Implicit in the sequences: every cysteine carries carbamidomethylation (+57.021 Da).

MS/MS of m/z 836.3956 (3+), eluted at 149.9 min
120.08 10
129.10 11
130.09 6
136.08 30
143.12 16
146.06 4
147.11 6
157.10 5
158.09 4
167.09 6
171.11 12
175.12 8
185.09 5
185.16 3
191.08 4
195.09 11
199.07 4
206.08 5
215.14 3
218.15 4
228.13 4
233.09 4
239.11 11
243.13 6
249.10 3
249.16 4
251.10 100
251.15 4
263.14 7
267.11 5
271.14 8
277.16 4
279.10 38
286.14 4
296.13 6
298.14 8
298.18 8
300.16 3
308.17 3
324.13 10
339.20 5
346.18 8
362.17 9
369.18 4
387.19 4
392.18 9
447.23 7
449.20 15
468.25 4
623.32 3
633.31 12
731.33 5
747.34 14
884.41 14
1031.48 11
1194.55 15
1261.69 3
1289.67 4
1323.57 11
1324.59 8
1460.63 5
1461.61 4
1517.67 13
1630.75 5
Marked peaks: 175.12 (y1) | 346.18 (y3) | 447.23 (y4) | 633.31 (y5) | 747.34 (y6) | 884.41 (y7) | 1031.48 (y8) | 1194.55 (y9) | 1323.57 (y10) | 1460.63 (y11) | 1517.67 (y12) | 1630.75 (y13) | 279.10 (b2) | 392.18 (b3) | 449.20 (b4) | 158.09 (y1-NH3) | 251.10 (a2) | 143.12 (LG-CO internal) | 167.09 (GH-CO internal) | 171.11 (LG internal) | 195.09 (GH internal) | 215.14 (IE-CO internal) | 239.11 (HE-CO internal) | 243.13 (IE internal) | 249.10 (HE-H2O internal) | 249.16 (YL-CO internal) | 267.11 (HE internal) | 277.16 (YL internal) | 300.16 (GIE internal) | 308.17 (IGH internal) | 324.13 (GHE internal) | 387.19 (GIES internal) | 120.08 (immonium F) | 136.08 (immonium Y)
Hits:
#1 DYLGIESVIGHEYFHNWTGNR (0.99)
Formula: C114H159N31O34
Theoretical neutral mass: 2506.1666 Da
Error: -0.6 ppm
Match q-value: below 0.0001
Protein match: Aminopeptidase N (pepN, B4EVC1)

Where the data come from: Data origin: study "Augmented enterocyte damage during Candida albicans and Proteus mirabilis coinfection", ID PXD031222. The study covers Candida albicans and Proteus mirabilis HI4320. The proteins were cleaved with trypsin. Spectra from Q Exactive HF.